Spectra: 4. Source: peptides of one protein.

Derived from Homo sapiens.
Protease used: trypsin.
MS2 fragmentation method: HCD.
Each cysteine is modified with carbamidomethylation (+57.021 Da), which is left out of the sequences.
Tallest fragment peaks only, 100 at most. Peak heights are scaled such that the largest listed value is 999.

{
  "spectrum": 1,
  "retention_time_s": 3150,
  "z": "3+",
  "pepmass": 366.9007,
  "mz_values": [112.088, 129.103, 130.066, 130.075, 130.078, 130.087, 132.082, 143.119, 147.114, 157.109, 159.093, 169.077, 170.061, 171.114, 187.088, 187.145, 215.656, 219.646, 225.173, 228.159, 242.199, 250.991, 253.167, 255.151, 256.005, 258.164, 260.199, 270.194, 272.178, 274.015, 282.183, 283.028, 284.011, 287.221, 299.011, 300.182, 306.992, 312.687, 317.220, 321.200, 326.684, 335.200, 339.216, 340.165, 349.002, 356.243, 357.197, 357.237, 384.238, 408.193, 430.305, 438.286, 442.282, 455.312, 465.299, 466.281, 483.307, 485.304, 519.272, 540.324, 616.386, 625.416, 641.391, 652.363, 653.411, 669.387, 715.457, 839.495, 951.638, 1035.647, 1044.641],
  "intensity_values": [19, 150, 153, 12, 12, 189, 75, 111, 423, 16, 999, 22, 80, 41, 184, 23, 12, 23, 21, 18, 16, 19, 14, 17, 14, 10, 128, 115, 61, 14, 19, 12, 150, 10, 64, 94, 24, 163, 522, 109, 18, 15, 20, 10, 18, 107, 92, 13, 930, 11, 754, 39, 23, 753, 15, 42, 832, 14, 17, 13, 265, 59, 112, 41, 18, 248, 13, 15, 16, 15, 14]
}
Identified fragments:
* 147.114 = y1 +K
* 260.199 = y2 +I
* 317.220 = y3 +G
* 430.305 = y4 +L
* 215.656 = y4²⁺
* 616.386 = y5 +W
* 715.457 = y6 +V
* 270.194 = b2 +RL
* 384.238 = b3 +N
* 483.307 = b4 +V
* 669.387 = b5 +W
* 335.200 = b5²⁺
* 839.495 = b7 +LG
* 129.103 = y1-H2O
* 130.087 = y1-NH3
* 300.182 = y5-NH3²⁺
* 253.167 = b2-NH3
* 465.299 = b4-H2O
* 466.281 = b4-NH3
* 652.363 = b5-NH3
* 326.684 = b5-NH3²⁺
* 242.199 = a2
* 356.243 = a3
* 455.312 = a4
* 641.391 = a5
* 143.119 = internal-LG-CO
* 171.114 = internal-LG
* 357.197 = internal-WLG
* 112.088 = imm(R-NH3)
* 159.093 = imm(W)
Top candidate: RLNVWLGIK
Reliability: 99%
Other candidates: none in contention

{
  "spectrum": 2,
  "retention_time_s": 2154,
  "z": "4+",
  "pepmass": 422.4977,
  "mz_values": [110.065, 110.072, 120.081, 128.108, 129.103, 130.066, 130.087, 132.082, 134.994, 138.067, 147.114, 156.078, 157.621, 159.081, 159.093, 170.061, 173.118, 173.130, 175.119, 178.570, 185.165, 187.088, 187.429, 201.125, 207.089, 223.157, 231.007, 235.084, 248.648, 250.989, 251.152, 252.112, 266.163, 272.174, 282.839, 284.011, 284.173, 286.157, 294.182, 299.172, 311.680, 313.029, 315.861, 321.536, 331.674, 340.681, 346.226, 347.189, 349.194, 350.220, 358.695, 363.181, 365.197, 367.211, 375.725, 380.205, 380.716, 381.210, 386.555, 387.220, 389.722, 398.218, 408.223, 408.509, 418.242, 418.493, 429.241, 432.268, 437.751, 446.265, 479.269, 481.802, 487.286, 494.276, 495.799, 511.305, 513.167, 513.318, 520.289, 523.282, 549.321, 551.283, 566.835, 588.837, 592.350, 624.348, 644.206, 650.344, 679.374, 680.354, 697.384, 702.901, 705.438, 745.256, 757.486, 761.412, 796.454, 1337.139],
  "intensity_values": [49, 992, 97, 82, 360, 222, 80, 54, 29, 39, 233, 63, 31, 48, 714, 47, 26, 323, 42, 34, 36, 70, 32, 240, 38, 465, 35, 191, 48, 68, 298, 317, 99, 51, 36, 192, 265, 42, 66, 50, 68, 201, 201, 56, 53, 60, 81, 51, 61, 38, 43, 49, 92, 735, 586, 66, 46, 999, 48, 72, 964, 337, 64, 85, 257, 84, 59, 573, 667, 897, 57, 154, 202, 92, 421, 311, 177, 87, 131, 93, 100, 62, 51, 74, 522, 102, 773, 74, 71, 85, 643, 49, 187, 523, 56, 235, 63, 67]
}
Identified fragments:
* 147.114 = y1 +K
* 284.173 = y2 +H
* 398.218 = y3 +N
* 511.305 = y4 +L
* 697.384 = y5 +W
* 349.194 = y5²⁺
* 796.454 = y6 +V
* 513.318 = b4
* 389.722 = b6²⁺ +QH
* 446.265 = b7²⁺ +L
* 495.799 = b8²⁺ +V
* 588.837 = b9²⁺ +W
* 129.103 = y1-H2O
* 130.087 = y1-NH3
* 266.163 = y2-H2O
* 380.205 = y3-H2O
* 494.276 = y4-NH3
* 680.354 = y5-NH3
* 340.681 = y5-NH3²⁺
* 248.648 = b4-NH3²⁺
* 624.348 = b5-NH3
* 761.412 = b6-NH3
* 380.716 = b6-H2O²⁺
* 381.210 = b6-NH3²⁺
* 437.751 = b7-NH3²⁺
* 487.286 = b8-NH3²⁺
* 418.242 = parent-NH3⁴⁺
* 223.157 = internal-HL-CO
* 251.152 = internal-HL
* 252.112 = internal-NH
* 286.157 = internal-VW
* 350.220 = internal-HLV
* 365.197 = internal-LNH
* 110.072 = imm(H)
* 159.093 = imm(W)
* 418.493 = parent-NH3⁴⁺ 13C
Top candidate: KIRDQHLVWLNHK
Reliability: 99%
Other candidates: none in contention

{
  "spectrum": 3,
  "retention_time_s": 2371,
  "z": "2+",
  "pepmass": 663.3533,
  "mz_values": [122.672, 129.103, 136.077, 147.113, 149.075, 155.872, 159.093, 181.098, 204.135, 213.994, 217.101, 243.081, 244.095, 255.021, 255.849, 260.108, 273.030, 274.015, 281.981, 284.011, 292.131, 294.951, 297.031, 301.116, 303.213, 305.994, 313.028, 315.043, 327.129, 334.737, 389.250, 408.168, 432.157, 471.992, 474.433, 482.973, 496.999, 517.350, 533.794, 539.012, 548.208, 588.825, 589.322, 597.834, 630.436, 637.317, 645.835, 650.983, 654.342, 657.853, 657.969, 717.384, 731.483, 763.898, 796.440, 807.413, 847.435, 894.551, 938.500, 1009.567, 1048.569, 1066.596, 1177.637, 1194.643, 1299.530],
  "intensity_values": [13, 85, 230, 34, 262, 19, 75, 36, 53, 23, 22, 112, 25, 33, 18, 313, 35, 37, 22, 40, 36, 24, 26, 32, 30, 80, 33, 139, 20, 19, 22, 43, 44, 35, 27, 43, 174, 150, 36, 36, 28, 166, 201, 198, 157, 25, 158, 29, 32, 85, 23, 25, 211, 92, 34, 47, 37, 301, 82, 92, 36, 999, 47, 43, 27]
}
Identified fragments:
* 147.113 = y1 +K
* 303.213 = y2 +R
* 517.350 = y4 +TL
* 630.436 = y5 +L
* 731.483 = y6 +T
* 894.551 = y7 +Y
* 1009.567 = y8 +D
* 1066.596 = y9 +G
* 533.794 = y9²⁺
* 1194.643 = y10 +Q
* 597.834 = y10²⁺
* 260.108 = b2 +MQ
* 432.157 = b4 +GD
* 129.103 = y1-H2O
* 1048.569 = y9-H2O
* 1177.637 = y10-NH3
* 588.825 = y10-H2O²⁺
* 589.322 = y10-NH3²⁺
* 243.081 = b2-NH3
* 654.342 = parent-H2O²⁺
* 301.116 = internal-QGD
* 136.077 = imm(Y)
Top candidate: MQGDYTLTLRK
Reliability: 99%
Other candidates: none in contention

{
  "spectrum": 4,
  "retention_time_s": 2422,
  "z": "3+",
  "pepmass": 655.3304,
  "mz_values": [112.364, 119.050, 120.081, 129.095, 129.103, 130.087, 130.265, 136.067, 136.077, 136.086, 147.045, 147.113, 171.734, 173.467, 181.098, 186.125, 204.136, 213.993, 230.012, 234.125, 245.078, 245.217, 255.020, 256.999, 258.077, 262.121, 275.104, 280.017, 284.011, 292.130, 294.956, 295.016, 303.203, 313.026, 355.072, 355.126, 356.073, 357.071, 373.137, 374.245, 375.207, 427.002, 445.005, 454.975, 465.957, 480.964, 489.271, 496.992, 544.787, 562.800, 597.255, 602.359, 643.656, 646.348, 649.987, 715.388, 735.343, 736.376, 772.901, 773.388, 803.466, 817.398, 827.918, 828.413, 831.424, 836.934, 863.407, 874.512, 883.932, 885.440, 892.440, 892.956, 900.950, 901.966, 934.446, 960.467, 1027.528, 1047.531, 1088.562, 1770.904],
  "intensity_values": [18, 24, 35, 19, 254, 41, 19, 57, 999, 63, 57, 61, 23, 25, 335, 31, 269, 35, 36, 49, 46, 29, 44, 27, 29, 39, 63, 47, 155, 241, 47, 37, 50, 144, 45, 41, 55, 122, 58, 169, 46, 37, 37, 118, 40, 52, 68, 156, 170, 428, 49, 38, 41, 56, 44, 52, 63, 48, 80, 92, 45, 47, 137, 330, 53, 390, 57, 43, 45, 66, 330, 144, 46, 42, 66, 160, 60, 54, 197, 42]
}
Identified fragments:
* 147.113 = y1 +K
* 204.136 = y2 +G
* 303.203 = y3 +V
* 374.245 = y4 +A
* 489.271 = y5 +D
* 602.359 = y6 +I
* 831.424 = y8 +DN
* 960.467 = y9 +E
* 1088.562 = y10 +K
* 544.787 = y10²⁺
* 715.388 = y13²⁺ +Q[+0.9840]LV
* 772.901 = y14²⁺ +D
* 836.934 = y15²⁺ +Q
* 900.950 = y16²⁺ +Q
* 292.130 = b2 +YQ
* 129.103 = y1-H2O
* 130.087 = y1-NH3
* 186.125 = y2-H2O
* 827.918 = y15-H2O²⁺
* 828.413 = y15-NH3²⁺
* 892.440 = y16-NH3²⁺
* 275.104 = b2-NH3
* 245.078 = internal-DQ[+0.9840]
* 373.137 = internal-QDQ[+0.9840]
* 136.077 = imm(Y)
Top candidate: YQQDQ[+0.9840]LVKEDNIDAVGK
Reliability: 98%
Other candidates: none in contention

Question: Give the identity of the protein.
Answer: Phosphatidylinositol 3-kinase regulatory subunit gamma (PIK3R3, Q92569).

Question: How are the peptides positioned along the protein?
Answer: MQGDYTLTLRK (96-106), YQQDQLVKEDNIDAVGK (163-179), KIRDQHLVWLNHK (307-319), RLNVWLGIK (325-333).

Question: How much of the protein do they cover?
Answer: 11% of the sequence (50 out of 461 residues).